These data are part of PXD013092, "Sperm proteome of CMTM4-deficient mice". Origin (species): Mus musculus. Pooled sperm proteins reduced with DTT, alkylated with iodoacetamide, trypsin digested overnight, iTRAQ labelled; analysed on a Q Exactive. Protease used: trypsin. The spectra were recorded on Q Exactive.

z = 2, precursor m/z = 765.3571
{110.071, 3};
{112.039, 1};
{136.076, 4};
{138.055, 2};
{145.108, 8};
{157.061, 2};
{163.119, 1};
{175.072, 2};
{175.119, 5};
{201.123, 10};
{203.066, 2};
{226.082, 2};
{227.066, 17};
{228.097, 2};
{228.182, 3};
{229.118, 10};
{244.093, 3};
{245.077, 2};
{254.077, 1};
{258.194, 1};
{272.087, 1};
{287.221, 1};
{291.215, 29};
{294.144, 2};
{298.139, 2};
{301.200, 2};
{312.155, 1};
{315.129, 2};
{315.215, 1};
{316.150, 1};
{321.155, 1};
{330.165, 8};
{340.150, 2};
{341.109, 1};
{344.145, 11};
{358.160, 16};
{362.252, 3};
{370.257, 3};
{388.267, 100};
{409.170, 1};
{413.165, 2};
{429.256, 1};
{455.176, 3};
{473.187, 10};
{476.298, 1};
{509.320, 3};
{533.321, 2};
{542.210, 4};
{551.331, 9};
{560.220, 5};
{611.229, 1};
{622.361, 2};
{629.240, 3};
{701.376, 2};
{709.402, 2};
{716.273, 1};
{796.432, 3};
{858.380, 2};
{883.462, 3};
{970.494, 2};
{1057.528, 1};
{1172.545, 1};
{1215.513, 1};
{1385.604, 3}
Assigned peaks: y1 (291.215), y2 (388.267), y3 (551.331), y4 (622.361), y5 (709.402), y6 (796.432), y7 (883.462), y8 (970.494), y9 (1057.528), y10 (1172.545), b2 (245.077), b3 (358.160), b4 (473.187), b5 (560.220), y2-H2O (370.257), y3-H2O (533.321), b2-H2O (227.066), b3-H2O (340.150), b4-H2O (455.176), b5-H2O (542.210), b6-H2O (629.240), b7-H2O (716.273), a3 (330.165), internal SS-H2O (157.061), internal SS (175.072), internal DL-CO (201.123), internal DS (203.066), internal DL (229.118), internal LDS-H2O (298.139), internal LDS (316.150), internal DLD (344.145), internal SSAY (409.170), immonium Y (136.076), intact tag (145.108)
Rank 1: [+42.0106]-SDLDSSSSSAYPK[+144.1021]
Confidence in the match: 0.99
Monoisotopic mass: 1528.7015 Da; Explained intensity: 83%; Cleavages seen: 11 of 12; Species: Mus musculus; Measured neutral mass: 1528.700 Da